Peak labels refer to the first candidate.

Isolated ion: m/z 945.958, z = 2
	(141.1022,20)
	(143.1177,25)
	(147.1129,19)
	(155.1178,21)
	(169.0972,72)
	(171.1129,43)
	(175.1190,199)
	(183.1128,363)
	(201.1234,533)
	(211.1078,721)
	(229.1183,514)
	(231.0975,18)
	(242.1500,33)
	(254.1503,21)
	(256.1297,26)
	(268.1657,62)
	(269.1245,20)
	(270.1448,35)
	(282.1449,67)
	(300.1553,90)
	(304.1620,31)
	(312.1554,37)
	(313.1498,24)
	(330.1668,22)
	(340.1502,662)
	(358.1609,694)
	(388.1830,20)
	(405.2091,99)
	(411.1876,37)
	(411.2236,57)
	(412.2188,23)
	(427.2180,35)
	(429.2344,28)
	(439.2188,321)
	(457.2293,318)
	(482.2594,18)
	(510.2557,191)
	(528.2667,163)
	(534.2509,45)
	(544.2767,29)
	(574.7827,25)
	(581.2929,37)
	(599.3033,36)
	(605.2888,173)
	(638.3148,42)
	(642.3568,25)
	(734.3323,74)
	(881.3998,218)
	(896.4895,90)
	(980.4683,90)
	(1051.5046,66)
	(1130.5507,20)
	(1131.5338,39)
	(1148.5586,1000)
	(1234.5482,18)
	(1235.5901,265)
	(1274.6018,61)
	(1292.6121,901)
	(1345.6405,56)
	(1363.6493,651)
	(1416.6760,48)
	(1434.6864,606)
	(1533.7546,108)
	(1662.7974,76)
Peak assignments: int PA-CO at 141.1022, int VA-CO at 143.1177, int PA at 169.0972, int VA at 171.1129, y1 at 175.1190, a2 at 201.1234, b2-H2O at 211.1078, b2 at 229.1183, int ET at 231.0975, int VAA at 242.1500, int SPA at 256.1297, int PAV at 268.1657, int EVA-H2O at 282.1449, int EVA at 300.1553, y2 at 304.1620, int AGSP at 313.1498, a3 at 330.1668, b3-H2O at 340.1502, b3 at 358.1609, y3-NH3 at 388.1830, y3 at 405.2091, a4 at 429.2344, b4-H2O at 439.2188, b4 at 457.2293, b5-H2O at 510.2557, b5 at 528.2667, y4 at 534.2509, int PAVFE at 544.2767, y10 2+ at 574.7827, b6-H2O at 581.2929, b6 at 599.3033, y5 at 605.2888, b7-H2O at 638.3148, y6 at 734.3323, y7 at 881.3998, y8 at 980.4683, y9 at 1051.5046, y10-H2O at 1130.5507, y10-NH3 at 1131.5338, y10 at 1148.5586, y11 at 1235.5901, y12-H2O at 1274.6018, y12 at 1292.6121, y13-H2O at 1345.6405, y13 at 1363.6493, y14-H2O at 1416.6760, y14 at 1434.6864, y15 at 1533.7546, y16 at 1662.7974
Peptide call: [Acetyl]-SVEVAAGSPAVFEAETER
Confidence: almost certain, 99%
Modified residues: acetylation on the N-terminus; Elemental formula: C81H127N21O31; Calculated monoisotopic mass: 1889.9007 Da; Matched intensity: 92%; Cleavages seen: 16 of 17; Protein match: Myosin-binding protein C, cardiac-type (MYBPC3, Q14896); Residues: 18-35; Protein's organism: Homo sapiens; Measured neutral mass: 1889.901 Da; Order not shown by the fragments: S1-V2

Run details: Species of origin: Homo sapiens. Experimental condition: clinical group: histologically normal; time: fetal; material: heart; extract: SDS-PAGE gel protein fractionation; method: gel fractionation, LTQ Orbitrap Velos; fraction: 07. Enzymatic digestion was performed using trypsin. The data were collected using HCD fragmentation.